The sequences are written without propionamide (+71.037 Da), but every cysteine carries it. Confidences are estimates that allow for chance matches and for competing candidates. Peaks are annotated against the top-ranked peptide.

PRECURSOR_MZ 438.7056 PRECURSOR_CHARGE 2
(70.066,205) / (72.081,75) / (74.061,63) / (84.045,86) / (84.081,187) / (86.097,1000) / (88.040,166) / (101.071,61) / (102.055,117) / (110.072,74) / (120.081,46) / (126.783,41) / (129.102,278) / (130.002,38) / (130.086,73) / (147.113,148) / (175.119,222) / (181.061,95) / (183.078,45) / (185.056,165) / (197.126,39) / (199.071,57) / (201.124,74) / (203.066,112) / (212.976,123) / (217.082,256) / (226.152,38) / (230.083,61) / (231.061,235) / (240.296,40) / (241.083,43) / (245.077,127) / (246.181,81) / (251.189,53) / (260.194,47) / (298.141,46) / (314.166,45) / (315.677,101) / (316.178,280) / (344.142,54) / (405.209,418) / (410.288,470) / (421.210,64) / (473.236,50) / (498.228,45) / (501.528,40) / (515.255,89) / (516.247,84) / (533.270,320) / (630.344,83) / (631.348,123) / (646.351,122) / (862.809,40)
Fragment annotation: 175.119 [y1]; 405.209 [y3]; 533.270 [y4]; 646.351 [y5]; 231.061 [b2]; 344.142 [b3]; 515.255 [y4-H2O]; 88.040 [a1]; 203.066 [a2]; 74.061 [imm T]; 84.045 [imm E-H2O]; 86.097 [imm L/I]; 101.071 [imm Q]; 102.055 [imm E]
Rank 1: DDLQTER (prob. 95%)
Elemental formula: C34H57N11O16
Calculated monoisotopic mass: 875.3985 Da
Explained intensity: 43%
Cleavages seen: 4 of 6
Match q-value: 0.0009
Observed mass: 875.397 Da

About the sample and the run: The sample was prepared from Bos taurus. Recorded for this sample: strain: German Holstein; material: kidney cortex and medulla; medium: total mixed ration, 15% crude protein. enzyme=trypsin. What were the spectra measured on? Q Exactive HF.